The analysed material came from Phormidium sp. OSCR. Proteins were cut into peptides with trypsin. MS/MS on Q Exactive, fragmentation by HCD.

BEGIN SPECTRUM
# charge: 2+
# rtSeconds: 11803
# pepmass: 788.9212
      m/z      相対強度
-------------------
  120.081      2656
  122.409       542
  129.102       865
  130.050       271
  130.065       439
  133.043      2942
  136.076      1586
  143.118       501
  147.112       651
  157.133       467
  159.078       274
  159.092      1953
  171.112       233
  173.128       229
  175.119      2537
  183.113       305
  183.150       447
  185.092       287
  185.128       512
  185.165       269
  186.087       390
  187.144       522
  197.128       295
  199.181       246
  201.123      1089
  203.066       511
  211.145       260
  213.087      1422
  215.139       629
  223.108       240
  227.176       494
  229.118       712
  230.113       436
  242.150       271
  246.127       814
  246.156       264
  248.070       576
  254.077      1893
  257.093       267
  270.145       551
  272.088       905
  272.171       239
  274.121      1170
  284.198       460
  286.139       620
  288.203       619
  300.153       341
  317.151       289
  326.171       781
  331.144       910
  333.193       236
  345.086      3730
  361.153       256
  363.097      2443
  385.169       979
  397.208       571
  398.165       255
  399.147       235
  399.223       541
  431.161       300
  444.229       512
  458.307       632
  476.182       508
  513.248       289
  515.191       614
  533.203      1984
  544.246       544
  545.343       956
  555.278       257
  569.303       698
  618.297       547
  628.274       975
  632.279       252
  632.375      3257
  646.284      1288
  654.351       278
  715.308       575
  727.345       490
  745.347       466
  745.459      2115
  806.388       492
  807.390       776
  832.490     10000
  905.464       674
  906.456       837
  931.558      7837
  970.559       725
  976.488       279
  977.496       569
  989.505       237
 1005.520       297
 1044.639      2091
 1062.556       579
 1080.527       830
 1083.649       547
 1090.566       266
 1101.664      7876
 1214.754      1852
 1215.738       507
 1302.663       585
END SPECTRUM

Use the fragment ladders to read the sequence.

Precursor neutral mass is 1575.828 Da (m/z 788.9212, charge state 2+).

Here is the y series, read from the C-terminus and starting from water plus a proton (19.018):
y1 175.119: +156.101 = R
y2 288.203: +113.084 = L/I
y4 458.307: +170.104 = possibly A + V, or G + L/I
y5 545.343: +87.036 = S
y6 632.375: +87.032 = S
y7 745.459: +113.084 = L/I
y8 832.490: +87.031 = S
y9 931.558: +99.068 = V
y10 1044.639: +113.081 = L/I
y11 1101.664: +57.025 = G
y12 1214.754: +113.090 = L/I
What is left from the last y ion to MH+: 362.08 = a gap (residues unknown)

b series | from N-terminus | start H+ (1.007):
b2 203.066: +202.059 = possibly A + M, or D + S
b3 363.097: +160.031 = C(+57.02)
b4 476.182: +113.085 = L/I
b5 533.203: +57.021 = G
b6 646.284: +113.081 = L/I
b7 745.347: +99.063 = V

So far the sequence reads <gap 202.059>C[Carbamidomethyl]LGLVSLSS<gap 170.104>LR, with masses in place of the unread parts. Read L as L or I.

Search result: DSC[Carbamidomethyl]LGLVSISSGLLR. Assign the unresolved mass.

Gap 202.059 -> DS (202.059)
Gap 170.104 -> GL (170.106)
The peptide's calculated mass is 1575.829 Da.

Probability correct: 99%
Annotated peaks: immonium C(cam) = 133.043, internal LG-CO = 143.118, internal LG = 171.112, internal SI-CO = 173.128, y1+ = 175.119, internal SI-H2O = 183.113, internal LL-CO = 199.181, internal SI = 201.123, b2+ = 203.066, internal LL = 227.176, internal C[Carbamidomethyl]L-CO = 246.127, internal SC[Carbamidomethyl] = 248.070, internal C[Carbamidomethyl]L = 274.121, internal LGL = 284.198, y2+ = 288.203, internal C[Carbamidomethyl]LG = 331.144, b3-H2O+ = 345.086, internal SC[Carbamidomethyl]L = 361.153, b3+ = 363.097, internal C[Carbamidomethyl]LGL = 444.229, y4+ = 458.307, b4+ = 476.182, b5-H2O+ = 515.191, b5+ = 533.203, y5+ = 545.343, a6+ = 618.297, b6-H2O+ = 628.274, y6+ = 632.375, b6+ = 646.284, b7-H2O+ = 727.345, b7+ = 745.347, y7+ = 745.459, y8+ = 832.490, y9+ = 931.558, y10+ = 1044.639, y11-H2O+ = 1083.649, y11+ = 1101.664, y12+ = 1214.754